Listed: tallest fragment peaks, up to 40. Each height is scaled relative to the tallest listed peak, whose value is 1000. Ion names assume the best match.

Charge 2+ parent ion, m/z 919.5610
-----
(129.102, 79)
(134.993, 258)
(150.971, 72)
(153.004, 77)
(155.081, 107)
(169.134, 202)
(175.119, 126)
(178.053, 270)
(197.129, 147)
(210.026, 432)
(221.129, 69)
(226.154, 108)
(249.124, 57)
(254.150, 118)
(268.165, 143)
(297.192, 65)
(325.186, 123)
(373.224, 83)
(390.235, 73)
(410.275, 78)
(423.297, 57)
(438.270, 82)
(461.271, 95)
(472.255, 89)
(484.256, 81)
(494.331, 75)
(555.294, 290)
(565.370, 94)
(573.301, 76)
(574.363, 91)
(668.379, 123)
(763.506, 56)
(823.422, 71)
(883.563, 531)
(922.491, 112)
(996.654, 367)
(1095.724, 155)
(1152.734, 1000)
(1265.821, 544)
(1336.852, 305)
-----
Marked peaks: 129.102 is y1-H2O, 155.081 is internal GP, 169.134 is internal PV-CO, 197.129 is internal PV, 221.129 is a2, 249.124 is b2, 254.150 is internal GPV, 268.165 is internal PVA, 325.186 is internal GPVA, 390.235 is y4, 423.297 is internal LPVI, 438.270 is internal PVALG, 461.271 is y5, 484.256 is b5-H2O, 494.331 is internal PVILA, 555.294 is b6-H2O, 565.370 is internal PVILAA, 573.301 is b6, 574.363 is y6, 668.379 is b7-H2O, 883.563 is y9, 996.654 is y10, 1095.724 is y11, 1152.734 is y12, 1265.821 is y13, 1336.852 is y14
Candidate peptides:
1. TFGPVALGVLPVILAAATK (99%)
Molecular formula: C88H148N20O22
Bonds covered: 10 of 18
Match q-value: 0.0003
Protein: Uncharacterized protein YNR040W (YNR040W, P53736)
Residues: 89-107
Organism: Saccharomyces cerevisiae

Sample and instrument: Species in the dataset: Chlamydomonas reinhardtii and Saccharomyces cerevisiae. enzyme=trypsin. Instrument used: Q Exactive HF. Peaks come from MaxQuant's processed lists, in which most multiply charged fragments are given as 1+.